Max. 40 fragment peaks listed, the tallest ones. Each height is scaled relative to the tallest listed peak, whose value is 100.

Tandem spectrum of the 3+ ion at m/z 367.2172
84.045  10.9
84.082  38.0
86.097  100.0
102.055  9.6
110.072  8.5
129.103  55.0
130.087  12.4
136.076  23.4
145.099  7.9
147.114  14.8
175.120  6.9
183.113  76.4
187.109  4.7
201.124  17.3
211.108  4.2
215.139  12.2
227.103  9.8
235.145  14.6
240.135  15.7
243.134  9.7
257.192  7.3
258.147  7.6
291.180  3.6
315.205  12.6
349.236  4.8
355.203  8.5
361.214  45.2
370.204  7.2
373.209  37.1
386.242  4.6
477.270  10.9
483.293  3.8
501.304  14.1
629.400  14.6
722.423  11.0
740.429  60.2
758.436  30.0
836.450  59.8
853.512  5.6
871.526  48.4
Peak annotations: 147.114 [y1], 373.209 [y3], 187.109 [y3²⁺], 501.304 [y4], 629.400 [y5], 315.205 [y5²⁺], 758.436 [y6], 871.526 [y7], 291.180 [y7³⁺], 477.270 [b8²⁺], 129.103 [y1-H2O], 130.087 [y1-NH3], 258.147 [y2-H2O], 355.203 [y3-H2O], 483.293 [y4-H2O], 740.429 [y6-H2O], 853.512 [y7-H2O], 211.108 [b2-H2O], 102.055 [a1], 201.124 [a2], 361.214 [prec-H2O³⁺], 215.139 [internal IE-CO], 227.103 [internal PE], 243.134 [internal IE], 386.242 [internal EKK], 84.045 [immonium E-H2O], 84.082 [immonium K-NH3], 86.097 [immonium L/I]
Proposed peptide: EVIEKKPEK, 0.99
Elemental formula: C49H86N12O16; Theoretical neutral mass: 1098.6285 Da; Precursor mass error: +1.2 ppm; Matched intensity: 71%; Bonds covered: 6 of 8

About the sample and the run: This sample is of Homo sapiens origin. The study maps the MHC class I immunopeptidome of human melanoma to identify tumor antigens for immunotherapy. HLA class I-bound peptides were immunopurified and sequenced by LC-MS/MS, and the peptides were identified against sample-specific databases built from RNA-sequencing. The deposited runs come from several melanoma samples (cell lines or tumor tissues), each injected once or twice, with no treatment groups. Recorded for this sample: extract: MHC class I immunoprecipitated peptides. Proteolytic digestion was not part of the sample preparation. Instrument used: orbitrap.